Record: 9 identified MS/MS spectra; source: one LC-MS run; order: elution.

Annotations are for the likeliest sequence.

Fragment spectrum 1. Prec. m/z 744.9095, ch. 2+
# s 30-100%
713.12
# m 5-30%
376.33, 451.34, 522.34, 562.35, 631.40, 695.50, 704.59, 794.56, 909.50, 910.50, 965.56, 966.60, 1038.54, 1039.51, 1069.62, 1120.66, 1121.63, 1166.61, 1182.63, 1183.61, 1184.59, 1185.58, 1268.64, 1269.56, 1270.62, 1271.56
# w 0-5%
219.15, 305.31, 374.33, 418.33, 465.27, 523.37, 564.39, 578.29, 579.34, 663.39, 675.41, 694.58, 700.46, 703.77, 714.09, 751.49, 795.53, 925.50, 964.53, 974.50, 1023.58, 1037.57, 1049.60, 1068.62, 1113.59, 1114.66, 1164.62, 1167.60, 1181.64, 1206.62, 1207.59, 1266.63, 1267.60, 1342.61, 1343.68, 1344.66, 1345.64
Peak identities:
y1: 451.34
y2: 564.39
y4: 794.56
y5: 909.50
y7: 1113.59
b1: 376.33
b2: 523.37
b4: 695.50
b6: 925.50
b7: 1038.54
y3-H2O: 675.41
b3-H2O: 562.35
y4 isotope: 795.53
y5 isotope: 910.50
Rank 1: [iTRAQ8plex]-AM[Oxidation]GDTEIK[iTRAQ8plex]
Posterior probability: 0.90
Not ruled out: n/a

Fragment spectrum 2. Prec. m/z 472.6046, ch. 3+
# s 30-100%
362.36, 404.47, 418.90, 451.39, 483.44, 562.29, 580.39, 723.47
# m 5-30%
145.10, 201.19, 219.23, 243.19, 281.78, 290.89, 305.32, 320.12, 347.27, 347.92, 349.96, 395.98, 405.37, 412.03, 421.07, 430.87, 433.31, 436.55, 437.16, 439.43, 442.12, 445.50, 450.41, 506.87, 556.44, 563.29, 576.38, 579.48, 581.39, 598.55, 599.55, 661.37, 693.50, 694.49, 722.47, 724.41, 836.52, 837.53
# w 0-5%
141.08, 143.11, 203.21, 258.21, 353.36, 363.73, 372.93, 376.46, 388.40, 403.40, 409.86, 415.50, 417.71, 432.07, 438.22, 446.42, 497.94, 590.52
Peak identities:
y1: 451.39
y2: 580.39
y2++: 290.89
y3: 693.50
y3++: 347.27
y6++: 506.87
b1: 404.47
b3: 576.38
b4: 723.47
b4++: 362.36
b5: 836.52
b5++: 418.90
b6++: 483.44
a2 or y1-H2O: 433.31
b1 isotope: 405.37
y2 isotope: 581.39
y3 isotope: 694.49
b4 isotope: 724.41
b5 isotope: 837.53
Rank 1: [iTRAQ8plex]-VGDM[Oxidation]LEK[iTRAQ8plex]
Posterior probability: 0.99
Not ruled out: n/a

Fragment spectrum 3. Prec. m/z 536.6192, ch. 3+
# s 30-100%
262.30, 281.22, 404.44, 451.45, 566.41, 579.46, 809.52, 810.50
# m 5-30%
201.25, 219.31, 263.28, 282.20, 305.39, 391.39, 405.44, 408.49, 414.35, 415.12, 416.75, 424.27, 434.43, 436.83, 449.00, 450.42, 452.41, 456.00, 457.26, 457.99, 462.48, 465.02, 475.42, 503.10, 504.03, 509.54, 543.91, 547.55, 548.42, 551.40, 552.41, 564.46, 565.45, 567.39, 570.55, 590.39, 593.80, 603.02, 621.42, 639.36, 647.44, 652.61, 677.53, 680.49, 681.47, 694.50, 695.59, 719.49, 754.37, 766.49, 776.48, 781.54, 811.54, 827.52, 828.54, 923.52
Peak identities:
y1: 451.45
y2: 566.41
y3: 694.50
y4: 781.54
y4++: 391.39
y5++: 465.02
y7++: 603.02
b1: 404.44
b2: 551.40
b3: 680.49
b4: 827.52
b4++: 414.35
b5++: 457.99
b7++: 579.46
y3-NH3: 677.53
b4-H2O: 809.52
b5-H2O++: 449.00
b7-H2O++: 570.55
b1 isotope: 405.44
y1 isotope: 452.41
b2 isotope: 552.41
y2 isotope: 567.39
b3 isotope: 681.47
b4-H2O isotope: 810.50
b4 isotope: 828.54
Rank 1: [iTRAQ8plex]-VFEM[Oxidation]SQDK[iTRAQ8plex]
Posterior probability: 0.90
Not ruled out: n/a

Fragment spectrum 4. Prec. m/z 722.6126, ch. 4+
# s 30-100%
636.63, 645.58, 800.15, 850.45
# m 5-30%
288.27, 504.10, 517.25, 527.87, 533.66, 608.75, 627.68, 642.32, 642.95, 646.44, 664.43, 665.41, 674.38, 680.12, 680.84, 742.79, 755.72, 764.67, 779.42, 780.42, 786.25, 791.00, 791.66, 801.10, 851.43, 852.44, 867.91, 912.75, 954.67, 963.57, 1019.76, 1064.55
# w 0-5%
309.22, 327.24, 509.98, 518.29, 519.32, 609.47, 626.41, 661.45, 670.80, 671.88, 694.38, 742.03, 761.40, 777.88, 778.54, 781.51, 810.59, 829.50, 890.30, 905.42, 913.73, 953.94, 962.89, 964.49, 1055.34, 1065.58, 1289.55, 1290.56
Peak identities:
y2: 288.27
y5: 517.25
y6: 664.43
y7: 779.42
y8: 850.45
y9: 963.57
y10: 1064.55
y12++: 645.58
y13++: 680.84
b2: 519.32
b4: 661.45
b12++: 800.15
b14++: 912.75
b14+++: 608.75
b16++: 1019.76
b16+++: 680.12
b17++: 1055.34
y7-H2O: 761.40
b12-H2O++: 791.00
y12-H2O++ or b15-H2O+++: 636.63
y5 isotope: 518.29
y7 isotope: 780.42
y8 isotope: 851.43
y9 isotope: 964.49
y10 isotope: 1065.58
Rank 1: [iTRAQ8plex]-TLAAHDRDNQTAPQTLADM[Oxidation]GGDLR
Posterior probability: 0.99
Not ruled out: n/a

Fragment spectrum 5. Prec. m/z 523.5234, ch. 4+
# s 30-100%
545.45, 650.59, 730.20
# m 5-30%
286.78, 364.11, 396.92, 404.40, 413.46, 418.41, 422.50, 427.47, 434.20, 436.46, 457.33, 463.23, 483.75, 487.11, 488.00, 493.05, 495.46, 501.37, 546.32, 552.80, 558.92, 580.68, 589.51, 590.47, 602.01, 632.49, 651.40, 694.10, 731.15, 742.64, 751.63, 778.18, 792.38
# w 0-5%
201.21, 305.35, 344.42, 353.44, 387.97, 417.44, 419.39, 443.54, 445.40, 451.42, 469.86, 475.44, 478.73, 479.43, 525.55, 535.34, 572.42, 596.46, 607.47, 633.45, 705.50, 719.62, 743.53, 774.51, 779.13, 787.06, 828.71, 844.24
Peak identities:
y3: 422.50
y4: 535.34
y9++: 545.45
y11+++: 434.20
y13++: 751.63
b1: 418.41
b3: 590.47
b4: 705.50
b5: 792.38
b5++: 396.92
y3-H2O: 404.40
y13-H2O++: 742.64
y14-H2O++: 778.18
y11++ or y5: 650.59
b1 isotope: 419.39
Rank 1: [iTRAQ8plex]-LTADSPIPERGDLSC[Carbamidomethyl]R
Posterior probability: 0.99
Not ruled out: n/a

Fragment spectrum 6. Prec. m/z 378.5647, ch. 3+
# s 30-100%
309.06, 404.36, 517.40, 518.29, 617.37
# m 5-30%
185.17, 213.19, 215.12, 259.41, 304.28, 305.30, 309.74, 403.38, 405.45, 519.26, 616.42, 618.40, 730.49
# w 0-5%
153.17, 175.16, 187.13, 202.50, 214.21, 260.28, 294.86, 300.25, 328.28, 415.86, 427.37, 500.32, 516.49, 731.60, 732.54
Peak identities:
y1: 175.16
y2: 304.28
y3: 403.38
y4: 518.29
y5: 617.37
y6: 730.49
b1: 404.36
b2: 517.40
b3: 616.42
b5++: 415.86
b2++ or y4++: 259.41
y5++ or b3++: 309.06
b1 isotope: 405.45
y4 isotope: 519.26
y5 isotope: 618.40
Rank 1: [iTRAQ8plex]-VLVDVER
Posterior probability: 0.99
Not ruled out: n/a

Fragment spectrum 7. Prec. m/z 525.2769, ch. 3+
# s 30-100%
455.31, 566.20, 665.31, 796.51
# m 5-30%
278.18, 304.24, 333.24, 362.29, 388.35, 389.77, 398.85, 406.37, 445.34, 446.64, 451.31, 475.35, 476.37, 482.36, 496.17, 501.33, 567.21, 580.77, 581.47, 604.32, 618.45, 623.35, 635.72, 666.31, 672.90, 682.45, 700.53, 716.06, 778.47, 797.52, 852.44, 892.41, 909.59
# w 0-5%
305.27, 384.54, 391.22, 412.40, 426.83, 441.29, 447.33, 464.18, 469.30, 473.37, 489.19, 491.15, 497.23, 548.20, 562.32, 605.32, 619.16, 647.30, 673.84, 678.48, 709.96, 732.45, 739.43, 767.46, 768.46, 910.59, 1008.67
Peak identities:
y2: 304.24
y3: 451.31
y4: 566.20
y5: 665.31
y5++: 333.24
y6: 778.47
y6++: 389.77
y7: 892.41
b1: 406.37
b3: 682.45
b4: 796.51
b4++: 398.85
b5: 909.59
b5++: 455.31
b6: 1008.67
b7++: 562.32
b9++: 700.53
b2-H2O: 501.33
y7++ or b5-H2O++: 446.64
y4 isotope: 567.21
y5 isotope: 666.31
b4 isotope: 797.52
b5 isotope: 910.59
Rank 1: [iTRAQ8plex]-TIYNLVDM[Oxidation]ER
Posterior probability: 0.99
Not ruled out: n/a

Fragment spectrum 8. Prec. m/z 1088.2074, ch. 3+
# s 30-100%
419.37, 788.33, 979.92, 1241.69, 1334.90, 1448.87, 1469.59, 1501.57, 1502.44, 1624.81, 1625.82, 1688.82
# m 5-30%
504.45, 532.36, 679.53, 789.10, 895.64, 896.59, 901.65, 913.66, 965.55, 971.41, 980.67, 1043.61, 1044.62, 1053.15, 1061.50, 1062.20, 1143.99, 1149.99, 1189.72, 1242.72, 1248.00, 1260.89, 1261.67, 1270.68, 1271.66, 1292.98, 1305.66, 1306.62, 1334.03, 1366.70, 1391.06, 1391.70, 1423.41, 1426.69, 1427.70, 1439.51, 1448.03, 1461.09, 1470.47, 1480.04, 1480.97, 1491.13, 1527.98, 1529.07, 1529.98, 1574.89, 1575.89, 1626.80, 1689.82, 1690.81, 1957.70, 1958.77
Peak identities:
y9: 965.55
y13: 1305.66
y17: 1688.82
y24++: 1292.98
b1: 419.37
b2: 532.36
b3: 679.53
b5: 913.66
b7: 1189.72
b10: 1574.89
b10++: 788.33
b14++: 979.92
b18++: 1149.99
b25++: 1501.57
y19-H2O++: 971.41
b5-H2O: 895.64
b5-NH3: 896.59
b20-H2O++: 1270.68
a2: 504.45
y13 isotope: 1306.62
b10 isotope: 1575.89
y17 isotope: 1689.82
Rank 1: [iTRAQ8plex]-NIFSFYLNRDPTGQPGGELM[Oxidation]LGGTDSR
Posterior probability: 0.90
Not ruled out: n/a

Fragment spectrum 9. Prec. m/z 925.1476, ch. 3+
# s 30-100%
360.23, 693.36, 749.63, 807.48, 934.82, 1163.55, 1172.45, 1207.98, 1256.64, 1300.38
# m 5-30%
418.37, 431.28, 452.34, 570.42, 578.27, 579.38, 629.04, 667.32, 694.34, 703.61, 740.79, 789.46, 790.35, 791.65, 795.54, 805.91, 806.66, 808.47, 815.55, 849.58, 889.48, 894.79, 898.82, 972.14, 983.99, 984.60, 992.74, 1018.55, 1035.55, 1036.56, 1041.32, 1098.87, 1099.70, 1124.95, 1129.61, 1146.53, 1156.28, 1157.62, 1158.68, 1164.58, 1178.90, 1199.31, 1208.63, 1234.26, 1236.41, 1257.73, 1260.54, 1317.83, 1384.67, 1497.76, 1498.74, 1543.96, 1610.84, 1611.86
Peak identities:
y3: 360.23
y4: 431.28
y5: 578.27
y6: 693.36
y7: 807.48
y9: 1035.55
y10: 1163.55
b1: 452.34
b3: 667.32
b4: 795.54
b7: 1157.62
b8: 1256.64
b8++: 629.04
b9: 1384.67
b10: 1497.76
b10++: 749.63
b11: 1610.84
b11++: 805.91
b13++: 934.82
b14++: 983.99
b15++: 1041.32
b16++: 1098.87
b17++: 1172.45
b18++: 1207.98
b19++: 1236.41
b20++: 1300.38
y7-H2O: 789.46
y7-NH3: 790.35
y8-NH3: 889.48
y9-NH3: 1018.55
y10-NH3: 1146.53
a7: 1129.61
y5 isotope: 579.38
y6 isotope: 694.34
y7 isotope: 808.47
y9 isotope: 1036.56
b7 isotope: 1158.68
y10 isotope: 1164.58
b8 isotope: 1257.73
b10 isotope: 1498.74
b11 isotope: 1611.86
Rank 1: [iTRAQ8plex]-FSQQQSFVQLLQEVNDFAGQR
Posterior probability: 0.99
Not ruled out: n/a

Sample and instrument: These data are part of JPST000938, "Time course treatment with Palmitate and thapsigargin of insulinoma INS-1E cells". The biological source of the sample is Rattus rattus. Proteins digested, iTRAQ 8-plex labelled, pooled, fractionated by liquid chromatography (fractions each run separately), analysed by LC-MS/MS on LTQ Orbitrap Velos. Conditions of this sample: material: INS-1E insulinoma cells; strain: INS-1E. The proteins were cleaved with trypsin. Fragmentation was carried out by CID, with LTQ Orbitrap Velos as the instrument. Expect fragment mass errors of up to 0.5 m/z.